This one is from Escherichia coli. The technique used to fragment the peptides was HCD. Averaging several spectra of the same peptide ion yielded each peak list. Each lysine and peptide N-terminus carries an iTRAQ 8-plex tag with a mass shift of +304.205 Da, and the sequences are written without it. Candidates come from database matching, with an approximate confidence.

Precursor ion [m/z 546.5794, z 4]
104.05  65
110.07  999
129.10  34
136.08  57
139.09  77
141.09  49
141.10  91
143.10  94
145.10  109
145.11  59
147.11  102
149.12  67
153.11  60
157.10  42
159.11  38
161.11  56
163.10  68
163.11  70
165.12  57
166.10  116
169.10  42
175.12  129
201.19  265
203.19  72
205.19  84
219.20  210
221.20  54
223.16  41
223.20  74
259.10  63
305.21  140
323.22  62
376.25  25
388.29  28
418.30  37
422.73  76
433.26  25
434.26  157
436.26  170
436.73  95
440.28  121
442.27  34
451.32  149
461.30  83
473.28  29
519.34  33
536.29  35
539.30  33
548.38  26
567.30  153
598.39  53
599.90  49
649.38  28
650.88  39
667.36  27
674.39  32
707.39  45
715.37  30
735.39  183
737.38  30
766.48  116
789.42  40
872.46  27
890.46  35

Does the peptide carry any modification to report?
No, none.

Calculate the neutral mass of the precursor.
In daltons, 2182.288, from (m/z − 1.00728) × 4.

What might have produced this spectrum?
MMPAHIKPAFK
Estimated probability: 99%
Alternative assignments: none

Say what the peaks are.
104.05	M immonium
110.07	H immonium
305.21	intact tag
436.26	b1
436.73	b5++
451.32	y1
473.28	b7+++
539.30	a2
567.30	b2
598.39	y2
599.90	y5++
707.39	a4
735.39	b4
766.48	y4
872.46	b5

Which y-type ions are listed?
y1, y2, y4 and y5.

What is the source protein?
Replicative helicase loader DnaC (dnaC, P0AEF0), residues 14 to 24.

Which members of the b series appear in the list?
b1, b2, b4, b5 and b7.

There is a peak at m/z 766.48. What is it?
m/z 766.48: y4, the last 4 residues (PAFK), charge 1+.